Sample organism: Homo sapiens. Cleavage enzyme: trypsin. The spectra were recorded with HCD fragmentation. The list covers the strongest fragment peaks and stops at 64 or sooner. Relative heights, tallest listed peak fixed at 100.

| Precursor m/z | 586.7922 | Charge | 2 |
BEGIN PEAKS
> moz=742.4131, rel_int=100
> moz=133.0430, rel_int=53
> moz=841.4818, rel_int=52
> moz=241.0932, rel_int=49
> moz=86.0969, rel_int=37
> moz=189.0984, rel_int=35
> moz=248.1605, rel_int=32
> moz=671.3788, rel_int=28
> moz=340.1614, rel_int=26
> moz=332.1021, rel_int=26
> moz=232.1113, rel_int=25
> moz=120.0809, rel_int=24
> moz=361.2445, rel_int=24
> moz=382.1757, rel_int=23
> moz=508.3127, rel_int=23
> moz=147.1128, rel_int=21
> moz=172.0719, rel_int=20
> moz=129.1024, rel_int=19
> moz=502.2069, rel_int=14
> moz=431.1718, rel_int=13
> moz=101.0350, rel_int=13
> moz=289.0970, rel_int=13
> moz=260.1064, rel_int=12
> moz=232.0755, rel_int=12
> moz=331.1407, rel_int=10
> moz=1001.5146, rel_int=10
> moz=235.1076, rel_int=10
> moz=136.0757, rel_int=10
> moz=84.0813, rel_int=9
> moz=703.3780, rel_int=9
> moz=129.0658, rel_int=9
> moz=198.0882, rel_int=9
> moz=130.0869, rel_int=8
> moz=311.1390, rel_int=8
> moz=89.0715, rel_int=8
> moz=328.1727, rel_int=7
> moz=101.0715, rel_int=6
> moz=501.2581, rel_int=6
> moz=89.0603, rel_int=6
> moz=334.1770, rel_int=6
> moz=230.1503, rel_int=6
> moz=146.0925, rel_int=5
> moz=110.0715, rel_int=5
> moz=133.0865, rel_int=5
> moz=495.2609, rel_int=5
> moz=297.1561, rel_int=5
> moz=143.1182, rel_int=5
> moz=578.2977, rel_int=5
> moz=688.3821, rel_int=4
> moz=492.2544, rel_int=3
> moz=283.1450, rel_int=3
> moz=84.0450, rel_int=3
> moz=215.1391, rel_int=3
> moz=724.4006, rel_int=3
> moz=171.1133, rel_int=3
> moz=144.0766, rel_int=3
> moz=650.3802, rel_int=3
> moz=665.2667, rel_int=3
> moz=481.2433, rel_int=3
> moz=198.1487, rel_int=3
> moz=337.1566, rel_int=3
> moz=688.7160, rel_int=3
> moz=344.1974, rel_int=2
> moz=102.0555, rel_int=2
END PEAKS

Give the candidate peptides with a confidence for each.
{"[Carbamyl]-GAC[Carbamidomethyl]VAYFLTK": "99%"}

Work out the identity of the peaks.
84.0813 imm K-NH3, 86.0969 imm L/I, 101.0350 b1, 120.0809 imm F, 129.1024 y1-H2O, 130.0869 y1-NH3, 133.0430 imm C(cam), 136.0757 imm Y, 143.1182 int(VA-CO), 144.0766 a2, 147.1128 y1, 171.1133 int(VA), 172.0719 b2, 215.1391 int(LT), 230.1503 y2-H2O, 232.0755 int(AC[Carbamidomethyl]), 232.1113 int(C[Carbamidomethyl]V-CO), 235.1076 int(AY), 248.1605 y2, 260.1064 int(C[Carbamidomethyl]V), 283.1450 int(YF-CO), 311.1390 int(YF), 331.1407 int(AC[Carbamidomethyl]V), 332.1021 b3, 334.1770 int(VAY), 361.2445 y3, 382.1757 int(AYF), 431.1718 b4, 481.2433 int(VAYF), 492.2544 y8-H2O²⁺, 495.2609 int(AYFL), 501.2581 y8²⁺, 502.2069 b5, 508.3127 y4, 665.2667 b6, 671.3788 y5, 724.4006 y6-H2O, 742.4131 y6, 841.4818 y7, 1001.5146 y8